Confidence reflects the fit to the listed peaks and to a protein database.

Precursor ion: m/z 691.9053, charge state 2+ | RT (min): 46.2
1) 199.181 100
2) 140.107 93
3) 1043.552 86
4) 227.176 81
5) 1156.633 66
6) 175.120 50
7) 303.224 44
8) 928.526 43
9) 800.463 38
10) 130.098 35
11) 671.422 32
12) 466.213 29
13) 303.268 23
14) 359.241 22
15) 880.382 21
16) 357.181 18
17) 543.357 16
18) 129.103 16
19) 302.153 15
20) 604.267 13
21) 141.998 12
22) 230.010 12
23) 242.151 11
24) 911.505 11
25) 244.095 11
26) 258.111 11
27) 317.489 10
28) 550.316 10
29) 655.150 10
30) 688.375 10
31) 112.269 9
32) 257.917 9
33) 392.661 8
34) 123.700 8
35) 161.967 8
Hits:
1. LLLDQEQK(+56.03)K(+56.03)R - probable, 90%
Calculated monoisotopic mass: 1381.7929 Da | Matched intensity: 56% | Cleavages seen: 8 of 9 | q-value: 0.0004 | Species: Homo sapiens
Fragment ions:
| m/z | ion |
|---|---|
| 175.120 | y1 |
| 199.181 | a2 |
| 227.176 | b2 |
| 244.095 | DQ internal |
| 258.111 | QE internal |
| 359.241 | y2 |
| 543.357 | y3 |
| 671.422 | y4 |
| 800.463 | y5 |
| 928.526 | y6 |
| 1043.552 | y7 |
| 1156.633 | y8 |

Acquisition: The material is from Homo sapiens. Experimental condition: run type: blank. Digestion protease: trypsin. Precursors were fragmented using HCD; instrument: Q Exactive HF.